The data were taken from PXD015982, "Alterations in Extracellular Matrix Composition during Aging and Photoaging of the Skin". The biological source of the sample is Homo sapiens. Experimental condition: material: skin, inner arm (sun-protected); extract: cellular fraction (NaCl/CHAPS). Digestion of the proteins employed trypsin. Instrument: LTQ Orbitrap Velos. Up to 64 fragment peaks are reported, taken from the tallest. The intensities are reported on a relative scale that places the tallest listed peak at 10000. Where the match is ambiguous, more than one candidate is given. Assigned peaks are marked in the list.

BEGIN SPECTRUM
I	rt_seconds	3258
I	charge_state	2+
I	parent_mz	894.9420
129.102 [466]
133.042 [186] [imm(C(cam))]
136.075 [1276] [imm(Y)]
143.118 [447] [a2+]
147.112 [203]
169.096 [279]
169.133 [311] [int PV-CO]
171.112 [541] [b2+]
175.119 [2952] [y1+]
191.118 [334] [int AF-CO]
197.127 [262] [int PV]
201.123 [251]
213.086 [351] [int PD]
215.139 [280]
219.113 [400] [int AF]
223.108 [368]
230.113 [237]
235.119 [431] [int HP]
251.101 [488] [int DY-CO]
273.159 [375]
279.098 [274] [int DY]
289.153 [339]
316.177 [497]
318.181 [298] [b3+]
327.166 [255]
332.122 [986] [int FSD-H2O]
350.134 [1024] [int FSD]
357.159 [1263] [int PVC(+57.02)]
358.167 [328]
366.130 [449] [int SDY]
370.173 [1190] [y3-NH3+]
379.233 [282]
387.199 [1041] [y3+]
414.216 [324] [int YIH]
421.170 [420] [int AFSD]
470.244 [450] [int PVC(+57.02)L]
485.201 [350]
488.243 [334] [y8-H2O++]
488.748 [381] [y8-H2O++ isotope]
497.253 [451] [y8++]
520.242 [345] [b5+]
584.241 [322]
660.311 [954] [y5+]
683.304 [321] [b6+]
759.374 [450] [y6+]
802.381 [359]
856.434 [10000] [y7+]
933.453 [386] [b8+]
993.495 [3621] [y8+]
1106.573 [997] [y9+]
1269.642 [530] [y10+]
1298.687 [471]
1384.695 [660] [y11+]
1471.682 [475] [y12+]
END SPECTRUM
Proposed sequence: VAFSDYIHPVC(+57.02)LPDR
Est. probability: 99%
PTMs: carbamidomethylation on C11
Molecular formula: C81H121N21O23S
Precursor error: +1.7 ppm
Intensity explained: 86%
Bond coverage: 11 of 14
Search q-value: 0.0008
Species: Homo sapiens
Neutral mass: 1787.869 Da
Specificity: one end was not made by the enzyme
Residues whose order the peaks leave open: V1-A2, C11-L12, P13-D14